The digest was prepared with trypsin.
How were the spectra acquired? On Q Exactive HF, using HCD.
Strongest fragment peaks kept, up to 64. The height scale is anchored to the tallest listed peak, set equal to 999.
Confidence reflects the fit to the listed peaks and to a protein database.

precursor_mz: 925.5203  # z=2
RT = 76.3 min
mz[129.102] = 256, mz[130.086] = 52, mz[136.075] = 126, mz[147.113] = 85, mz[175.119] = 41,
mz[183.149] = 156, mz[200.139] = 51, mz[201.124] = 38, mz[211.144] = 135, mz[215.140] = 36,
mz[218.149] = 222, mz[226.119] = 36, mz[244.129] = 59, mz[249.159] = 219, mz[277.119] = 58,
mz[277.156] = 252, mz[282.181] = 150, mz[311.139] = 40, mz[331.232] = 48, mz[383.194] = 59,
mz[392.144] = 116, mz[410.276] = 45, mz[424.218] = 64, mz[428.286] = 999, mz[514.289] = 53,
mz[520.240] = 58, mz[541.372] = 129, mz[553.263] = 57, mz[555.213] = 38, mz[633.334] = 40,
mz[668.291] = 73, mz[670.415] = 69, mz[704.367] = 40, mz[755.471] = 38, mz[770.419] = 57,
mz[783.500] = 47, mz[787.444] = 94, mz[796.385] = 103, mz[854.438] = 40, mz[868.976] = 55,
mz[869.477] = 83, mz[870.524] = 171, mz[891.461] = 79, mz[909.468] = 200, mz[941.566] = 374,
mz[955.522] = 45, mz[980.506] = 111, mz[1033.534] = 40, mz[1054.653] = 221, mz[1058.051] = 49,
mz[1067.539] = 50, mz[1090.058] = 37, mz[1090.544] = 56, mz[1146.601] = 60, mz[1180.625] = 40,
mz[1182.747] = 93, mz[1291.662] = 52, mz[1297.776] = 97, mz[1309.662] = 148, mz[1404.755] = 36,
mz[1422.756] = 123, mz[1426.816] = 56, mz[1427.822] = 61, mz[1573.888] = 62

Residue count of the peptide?
A total of 16 residues.

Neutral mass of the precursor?
Neutral mass: 1849.026 Da; formula: (m/z − 1.00728) × 2.

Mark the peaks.
129.10	y1-H2O
130.09	y1-NH3
136.08	imm. Y
147.11	y1
183.15	int(IP-CO)
200.14	y2-H2O
201.12	y2-NH3
211.14	int(IP)
218.15	y2
244.13	int(DK)
249.16	a2
277.12	int(FE)
277.16	b2
282.18	int(PLA)
311.14	int(YF)
331.23	y3
392.14	int(FED)
410.28	y4-H2O
424.22	b3
428.29	y4
520.24	int(FEDK)
541.37	y5
553.26	b4
668.29	b5
670.42	y6
783.50	y7
787.44	y14^2
796.39	b6
868.98	y15^2
869.48	y15^2 isotope
870.52	y8
891.46	b7-H2O
909.47	b7
941.57	y9
980.51	b8
1054.65	y10
1067.54	b9
1180.63	b10
1182.75	y11
1291.66	b11-H2O
1297.78	y12
1309.66	b11
1404.76	b12-H2O
1422.76	b12
1426.82	y13
1427.82	y13 isotope
1573.89	y14

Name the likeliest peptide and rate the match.
IYFEDKIASLEIPLAK 99%

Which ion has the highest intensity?
The ion y4 accounts for m/z 428.286: the last 4 residues (PLAK), charge 1+.

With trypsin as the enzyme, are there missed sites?
1, on the C-terminal side of K6.